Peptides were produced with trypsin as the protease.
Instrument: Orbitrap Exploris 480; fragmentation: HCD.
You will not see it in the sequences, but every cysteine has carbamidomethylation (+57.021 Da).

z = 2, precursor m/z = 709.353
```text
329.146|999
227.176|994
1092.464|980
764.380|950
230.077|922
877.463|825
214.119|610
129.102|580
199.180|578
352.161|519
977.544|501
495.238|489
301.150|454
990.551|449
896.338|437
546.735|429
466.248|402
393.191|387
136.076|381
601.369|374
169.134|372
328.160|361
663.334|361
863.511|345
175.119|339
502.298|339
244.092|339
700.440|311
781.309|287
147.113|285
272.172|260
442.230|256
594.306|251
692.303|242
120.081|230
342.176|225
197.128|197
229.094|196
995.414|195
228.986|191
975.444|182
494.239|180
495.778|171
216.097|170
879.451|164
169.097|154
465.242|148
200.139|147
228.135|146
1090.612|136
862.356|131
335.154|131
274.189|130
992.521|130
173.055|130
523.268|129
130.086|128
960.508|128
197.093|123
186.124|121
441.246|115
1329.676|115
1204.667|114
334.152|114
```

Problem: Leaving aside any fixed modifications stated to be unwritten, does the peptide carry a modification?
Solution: Yes, the peptide bears deamidation on N10.

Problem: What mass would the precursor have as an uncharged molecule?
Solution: The calculation (m/z − 1.00728) × 2 returns 1416.691 Da.

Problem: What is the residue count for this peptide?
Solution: Length: 13 residues.

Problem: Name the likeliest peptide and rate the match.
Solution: ILVPVDGSEN[+0.9840]SMR, secure

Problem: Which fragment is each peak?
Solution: b2 = 227.176, y10 = 1092.464, a2 = 199.180, y8 = 896.338, y10 2+ = 546.735, y3 = 393.191, y1 = 175.119, y7 = 781.309, y9 = 995.414

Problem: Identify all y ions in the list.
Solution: y1, y3, y7, y8, y9 and y10.

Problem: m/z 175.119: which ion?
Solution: For m/z 175.119, the assignment is y1: the last residue (R), charge 1+.

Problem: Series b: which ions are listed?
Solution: b2.

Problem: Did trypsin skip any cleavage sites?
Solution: No, none.